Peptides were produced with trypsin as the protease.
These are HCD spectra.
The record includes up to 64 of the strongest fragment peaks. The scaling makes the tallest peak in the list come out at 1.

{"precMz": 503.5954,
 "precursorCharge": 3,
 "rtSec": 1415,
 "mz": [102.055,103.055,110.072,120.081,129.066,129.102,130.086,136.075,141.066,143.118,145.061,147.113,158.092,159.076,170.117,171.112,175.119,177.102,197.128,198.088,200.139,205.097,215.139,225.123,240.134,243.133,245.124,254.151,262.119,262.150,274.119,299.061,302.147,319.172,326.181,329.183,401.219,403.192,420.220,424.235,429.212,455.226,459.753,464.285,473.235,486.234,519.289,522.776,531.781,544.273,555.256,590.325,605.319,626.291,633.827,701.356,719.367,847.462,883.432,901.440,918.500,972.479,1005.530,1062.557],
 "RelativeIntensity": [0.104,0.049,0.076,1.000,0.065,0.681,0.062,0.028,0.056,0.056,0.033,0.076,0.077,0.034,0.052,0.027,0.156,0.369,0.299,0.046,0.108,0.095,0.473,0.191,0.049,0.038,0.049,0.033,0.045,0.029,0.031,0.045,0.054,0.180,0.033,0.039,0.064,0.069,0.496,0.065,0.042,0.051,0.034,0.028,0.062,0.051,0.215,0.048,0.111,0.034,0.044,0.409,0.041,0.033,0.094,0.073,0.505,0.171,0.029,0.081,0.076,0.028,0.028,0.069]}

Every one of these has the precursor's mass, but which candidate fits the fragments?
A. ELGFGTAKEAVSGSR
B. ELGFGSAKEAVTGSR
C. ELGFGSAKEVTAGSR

Result: B, ELGFGSAKEAVTGSR.

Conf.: 0.99
Ion assignments: immonium F 120.08 | y7 719.37 | y4 420.22 | a2 215.14 | y6 590.33 | int GF-CO 177.10 | y5 519.29 | b2-H2O 225.12 | y3 319.17 | y8 847.46 | y1 175.12 | y11²⁺ 531.78 | int AK 200.14 | a1 102.06 | int GF 205.10 | y13²⁺ 633.83 | b9-H2O 901.44 | y1-NH3 158.09 | y9 918.50 | y7-H2O 701.36 | y4-NH3 403.19 | y11 1062.56 | y8²⁺ 424.24 | int SA-H2O 141.07 | int LG-CO 143.12 | y3-NH3 302.15 | b5-H2O 486.23 | y2-NH3 245.12 | y11-H2O²⁺ 522.78 | int GFG 262.12 | b4-H2O 429.21 | y12²⁺ 605.32 | int AKE 329.18 | b2 243.13 | y9²⁺ 459.75 | int SA 159.08 | int GS 145.06 | y2 262.15 | b10-H2O 972.48 | y10 1005.53 | int LG 171.11